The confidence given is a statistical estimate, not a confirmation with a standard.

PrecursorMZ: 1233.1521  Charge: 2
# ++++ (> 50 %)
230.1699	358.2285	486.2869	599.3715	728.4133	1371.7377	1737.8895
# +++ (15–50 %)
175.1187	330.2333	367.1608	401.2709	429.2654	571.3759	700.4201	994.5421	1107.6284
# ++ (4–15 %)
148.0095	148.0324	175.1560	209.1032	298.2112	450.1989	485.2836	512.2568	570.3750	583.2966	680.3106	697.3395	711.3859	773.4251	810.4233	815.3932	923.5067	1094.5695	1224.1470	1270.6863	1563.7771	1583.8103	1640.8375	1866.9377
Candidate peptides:
1) [+229.1629]-QAGIEPGPDTYLALLNAHAER (confidence 0.99)
PTMs: a TMT 6/10/11-plex tag on the N-terminus
Elemental formula: C106[13C]4H174N29[15N]O34
Explained intensity: 91%
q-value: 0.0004
From protein: Leucine-rich PPR motif-containing protein, mitochondrial (Lrpprc, Q6PB66)
Location: 259-279
Measured neutral mass: 2464.290 Da
Peak labels: b3+ 486.2869, b5+ 728.4133, y16+ 1737.8895, b1+ 358.2285, b4+ 599.3715, tag ion 230.1699, y12+ 1371.7377, a4+ 571.3759, b2+ 429.2654, a1+ 330.2333, y9+ 994.5421, a5+ 700.4201, y1+ 175.1187, y10+ 1107.6284, internal-PGPD 367.1608, a2+ 401.2709, b9+ 1094.5695, y11+ 1270.6863, y15+ 1640.8375, y4+ 512.2568, y17+ 1866.9377, y8+ 923.5067, y7+ 810.4233, y6-NH3+ 680.3106, internal-AH 209.1032, y6+ 697.3395, prec-H2O++ 1224.1470, b5-NH3+ 711.3859, y5+ 583.2966, y14+ 1583.8103, internal-LAL 298.2112

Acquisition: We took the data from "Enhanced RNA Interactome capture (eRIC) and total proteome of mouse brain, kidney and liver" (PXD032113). Sample: Mus musculus. Experimental condition: strain: C57BL/6J; genotype: wild type. Digestion protease: trypsin. Which instrument? Orbitrap Fusion Lumos.